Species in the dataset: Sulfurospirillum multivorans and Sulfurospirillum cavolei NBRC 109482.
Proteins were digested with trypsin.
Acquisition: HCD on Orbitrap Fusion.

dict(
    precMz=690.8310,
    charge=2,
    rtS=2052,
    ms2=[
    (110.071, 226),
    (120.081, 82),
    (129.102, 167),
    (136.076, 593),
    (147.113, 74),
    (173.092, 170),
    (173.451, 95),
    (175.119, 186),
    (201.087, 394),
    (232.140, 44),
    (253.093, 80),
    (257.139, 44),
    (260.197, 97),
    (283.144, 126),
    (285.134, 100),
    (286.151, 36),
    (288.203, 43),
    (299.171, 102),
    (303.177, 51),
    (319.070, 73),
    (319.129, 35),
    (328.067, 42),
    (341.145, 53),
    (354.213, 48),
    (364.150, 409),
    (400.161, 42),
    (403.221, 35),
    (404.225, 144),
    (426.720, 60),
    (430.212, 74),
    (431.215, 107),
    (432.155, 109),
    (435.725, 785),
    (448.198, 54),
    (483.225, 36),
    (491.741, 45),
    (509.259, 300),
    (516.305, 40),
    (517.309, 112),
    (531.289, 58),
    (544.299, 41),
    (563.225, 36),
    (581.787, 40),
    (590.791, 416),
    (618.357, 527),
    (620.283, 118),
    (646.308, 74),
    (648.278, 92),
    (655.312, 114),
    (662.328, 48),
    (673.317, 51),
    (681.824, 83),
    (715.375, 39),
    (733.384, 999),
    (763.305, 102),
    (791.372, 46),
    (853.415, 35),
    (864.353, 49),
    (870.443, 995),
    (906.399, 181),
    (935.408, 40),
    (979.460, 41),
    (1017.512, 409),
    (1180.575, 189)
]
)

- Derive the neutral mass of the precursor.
  (m/z − 1.00728) × 2 = 1379.647 Da.

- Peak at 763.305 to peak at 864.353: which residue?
  Gap 101.048: threonine (T), residue mass 101.048.

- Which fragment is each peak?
  y1 175.119
y2 303.177
y3 404.225
y4 517.309
y5 618.357
y6 733.384
y7 870.443
y7^2 435.725
y8 1017.512
y8^2 509.259
y9 1180.575
y9^2 590.791
y10^2 655.312
b2 201.087
b3 364.150
b5 648.278
b6 763.305
b7 864.353
y2-NH3 286.151
y6-H2O 715.375
y7-NH3 853.415
y7-H2O^2 426.720
y9-H2O^2 581.787
y10-H2O^2 646.308
a2 173.092
a5 620.283
precursor-H2O^2 681.824
HD internal 253.093
FH-CO internal 257.139
FH internal 285.134
FHD internal 400.161
DTLT internal 431.215
YFH internal 448.198
YFHD internal 563.225
imm H 110.071
imm F 120.081
imm Y 136.076

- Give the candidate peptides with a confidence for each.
  AEYFHDTLTQR
Chance of being right: 0.99
Next best: n/a

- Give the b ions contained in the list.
  b2, b3, b5, b6 and b7.

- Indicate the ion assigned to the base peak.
  m/z 733.384 represents y6, namely the last 6 residues (DTLTQR), charge 1+.